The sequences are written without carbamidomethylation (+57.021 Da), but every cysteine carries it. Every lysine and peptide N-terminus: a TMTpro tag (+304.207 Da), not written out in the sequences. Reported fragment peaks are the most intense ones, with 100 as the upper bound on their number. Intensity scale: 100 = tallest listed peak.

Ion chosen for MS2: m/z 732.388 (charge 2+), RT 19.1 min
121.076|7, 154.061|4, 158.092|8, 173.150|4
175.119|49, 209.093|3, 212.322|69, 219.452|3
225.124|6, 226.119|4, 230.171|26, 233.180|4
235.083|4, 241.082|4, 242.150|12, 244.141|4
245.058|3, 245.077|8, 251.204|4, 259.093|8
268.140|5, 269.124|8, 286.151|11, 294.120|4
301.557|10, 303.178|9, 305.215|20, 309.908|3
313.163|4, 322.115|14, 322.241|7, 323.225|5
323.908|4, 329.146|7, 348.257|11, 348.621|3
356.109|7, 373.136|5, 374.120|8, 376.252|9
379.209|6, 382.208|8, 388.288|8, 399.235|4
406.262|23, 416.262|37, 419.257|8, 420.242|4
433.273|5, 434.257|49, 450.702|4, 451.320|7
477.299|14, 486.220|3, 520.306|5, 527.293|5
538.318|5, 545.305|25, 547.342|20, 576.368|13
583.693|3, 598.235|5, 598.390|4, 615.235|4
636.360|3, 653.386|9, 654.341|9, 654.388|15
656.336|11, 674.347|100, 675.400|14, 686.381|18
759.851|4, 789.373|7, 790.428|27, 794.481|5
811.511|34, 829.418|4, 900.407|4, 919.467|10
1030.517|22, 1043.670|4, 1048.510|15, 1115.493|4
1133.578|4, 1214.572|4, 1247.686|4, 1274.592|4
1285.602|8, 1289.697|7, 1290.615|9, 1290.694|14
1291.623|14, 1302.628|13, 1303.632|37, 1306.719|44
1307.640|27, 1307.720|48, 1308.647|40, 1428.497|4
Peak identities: 674.347 (y5) | 434.257 (b1) | 175.119 (y1) | 416.262 (y3) | 790.428 (b4) | 545.305 (y4) | 406.262 (a1) | 1030.517 (y8) | 305.215 (tag ion) | 547.342 (b2) | 1048.510 (b6) | 675.400 (b3) | 656.336 (y5-H2O) | 286.151 (y2-NH3) | 919.467 (b5) | 303.178 (y2) | 374.120 (int. DEE) | 158.092 (y1-NH3) | 356.109 (int. DEE-H2O) | 789.373 (y6) | 527.293 (y4-H2O) | 373.136 (int. QDE) | 399.235 (y3-NH3) | 900.407 (y7-NH3) | 450.702 (y7-NH3++) | 486.220 (int. IQDE)
Putative peptide: EIQDEELQR
Confidence: firm, 99%
Matched intensity: 39%; Cleavages seen: 8 of 8; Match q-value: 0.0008; Observed mass: 1462.761 Da; Stretches of unproven order: none

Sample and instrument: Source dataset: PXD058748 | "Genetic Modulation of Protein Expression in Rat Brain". Organism: Rattus norvegicus. Sample details: material: whole brain. Proteolysis: trypsin. Acquisition: HCD on Orbitrap Fusion.